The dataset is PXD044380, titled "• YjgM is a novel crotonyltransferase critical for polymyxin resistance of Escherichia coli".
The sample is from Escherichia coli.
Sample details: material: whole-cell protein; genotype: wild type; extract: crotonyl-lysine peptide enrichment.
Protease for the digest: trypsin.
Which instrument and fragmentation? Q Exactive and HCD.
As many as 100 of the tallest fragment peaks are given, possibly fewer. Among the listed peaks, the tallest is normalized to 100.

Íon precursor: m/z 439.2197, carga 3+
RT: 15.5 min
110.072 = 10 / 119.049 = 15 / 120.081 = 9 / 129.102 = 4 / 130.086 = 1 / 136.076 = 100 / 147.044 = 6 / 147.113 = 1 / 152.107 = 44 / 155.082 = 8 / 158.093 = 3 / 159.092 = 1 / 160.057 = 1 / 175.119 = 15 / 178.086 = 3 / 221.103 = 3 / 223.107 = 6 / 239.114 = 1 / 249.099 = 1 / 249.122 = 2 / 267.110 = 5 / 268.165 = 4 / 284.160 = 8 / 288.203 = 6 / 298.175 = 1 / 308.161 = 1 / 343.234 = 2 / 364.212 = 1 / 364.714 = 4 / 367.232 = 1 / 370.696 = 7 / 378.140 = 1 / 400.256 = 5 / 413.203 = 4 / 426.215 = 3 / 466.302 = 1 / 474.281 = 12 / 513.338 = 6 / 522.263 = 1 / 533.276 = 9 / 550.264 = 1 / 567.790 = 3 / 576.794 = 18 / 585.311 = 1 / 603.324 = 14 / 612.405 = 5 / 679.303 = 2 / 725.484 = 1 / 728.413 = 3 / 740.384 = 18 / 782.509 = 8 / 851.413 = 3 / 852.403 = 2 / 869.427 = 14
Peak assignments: 136.076 -> imm. Y | 576.794 -> y8^2 | 740.384 -> y5 | 175.119 -> y1 | 869.427 -> y6 | 603.324 -> y4 | 474.281 -> y3 | 110.072 -> imm. H | 533.276 -> y7^2 | 284.160 -> int. SK(+68.03) | 370.696 -> y5^2 | 223.107 -> a2 | 288.203 -> y2 | 267.110 -> int. EH | 413.203 -> int. SK(+68.03)E | 851.413 -> y6-18 | 567.790 -> y8-18^2 | 426.215 -> y6-18^2 | 158.093 -> y1-17 | 852.403 -> y6-17 | 249.099 -> int. EH-18 | 159.092 -> imm. W | 585.311 -> y4-18 | 550.264 -> int. SK(+68.03)EH | 239.114 -> int. EH-28
Candidate: YSK(+68.03)EHEWLR
P(correct): 0.99
Formula: C61H86N16O17 | Monoisotopic mass: 1314.6357 Da | Explained intensity: 64% | Bond coverage: 8 of 8 | Precursor neutral mass: 1314.637 Da | Order taken from the database: none